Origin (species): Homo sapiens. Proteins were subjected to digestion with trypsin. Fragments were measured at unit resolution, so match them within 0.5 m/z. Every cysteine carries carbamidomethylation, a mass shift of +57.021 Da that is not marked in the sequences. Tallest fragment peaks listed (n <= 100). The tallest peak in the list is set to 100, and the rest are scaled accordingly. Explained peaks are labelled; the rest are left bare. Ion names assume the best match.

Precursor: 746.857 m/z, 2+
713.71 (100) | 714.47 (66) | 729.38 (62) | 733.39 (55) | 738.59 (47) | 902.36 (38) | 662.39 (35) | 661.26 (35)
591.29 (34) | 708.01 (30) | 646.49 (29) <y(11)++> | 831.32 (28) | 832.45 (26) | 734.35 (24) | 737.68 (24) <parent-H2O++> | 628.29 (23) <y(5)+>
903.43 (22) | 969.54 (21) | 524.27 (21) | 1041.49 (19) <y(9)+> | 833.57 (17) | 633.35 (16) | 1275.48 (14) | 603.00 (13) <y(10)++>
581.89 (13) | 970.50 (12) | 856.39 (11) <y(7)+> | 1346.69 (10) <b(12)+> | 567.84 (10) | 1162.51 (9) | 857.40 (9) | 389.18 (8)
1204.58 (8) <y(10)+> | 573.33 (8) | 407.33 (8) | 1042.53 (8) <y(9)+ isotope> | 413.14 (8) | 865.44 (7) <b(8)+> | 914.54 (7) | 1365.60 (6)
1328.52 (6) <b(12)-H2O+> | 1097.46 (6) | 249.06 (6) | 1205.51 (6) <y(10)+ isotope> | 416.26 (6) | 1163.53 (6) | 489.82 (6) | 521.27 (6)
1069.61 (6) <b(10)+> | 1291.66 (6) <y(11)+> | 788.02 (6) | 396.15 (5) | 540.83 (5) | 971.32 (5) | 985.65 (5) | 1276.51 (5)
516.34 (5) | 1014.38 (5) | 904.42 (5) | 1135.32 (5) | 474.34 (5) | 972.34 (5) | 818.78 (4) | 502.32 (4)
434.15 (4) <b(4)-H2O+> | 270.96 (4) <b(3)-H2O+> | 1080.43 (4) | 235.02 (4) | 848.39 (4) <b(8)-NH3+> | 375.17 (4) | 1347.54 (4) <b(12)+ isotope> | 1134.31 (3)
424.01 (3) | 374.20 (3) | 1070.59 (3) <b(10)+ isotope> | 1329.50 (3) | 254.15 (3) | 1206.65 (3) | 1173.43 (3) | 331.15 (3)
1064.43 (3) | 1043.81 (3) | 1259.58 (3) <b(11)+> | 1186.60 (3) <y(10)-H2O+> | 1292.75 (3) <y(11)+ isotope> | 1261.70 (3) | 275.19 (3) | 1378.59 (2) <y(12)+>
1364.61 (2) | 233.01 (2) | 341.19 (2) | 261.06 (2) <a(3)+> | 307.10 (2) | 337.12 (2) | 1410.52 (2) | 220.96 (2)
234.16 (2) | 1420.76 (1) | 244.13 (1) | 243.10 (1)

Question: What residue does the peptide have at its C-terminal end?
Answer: The residue is lysine (K).

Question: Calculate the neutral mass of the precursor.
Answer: A neutral mass of 1491.699 Da follows from (m/z − 1.00728) × 2.

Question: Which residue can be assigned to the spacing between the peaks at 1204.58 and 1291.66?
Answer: Between the peaks lies a gap of 87.08, matching serine (S), for which the residue mass is 87.03.

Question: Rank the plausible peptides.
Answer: NSSYGKVEGFW[Trp->Kynurenin]SK
Estimated probability: 0.90

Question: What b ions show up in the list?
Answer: b8, b10, b11 and b12.

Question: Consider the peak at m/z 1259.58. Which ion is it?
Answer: That peak, m/z 1259.58, is b(11)+: the first 11 residues (NSSYGKVEGFW), charge 1+.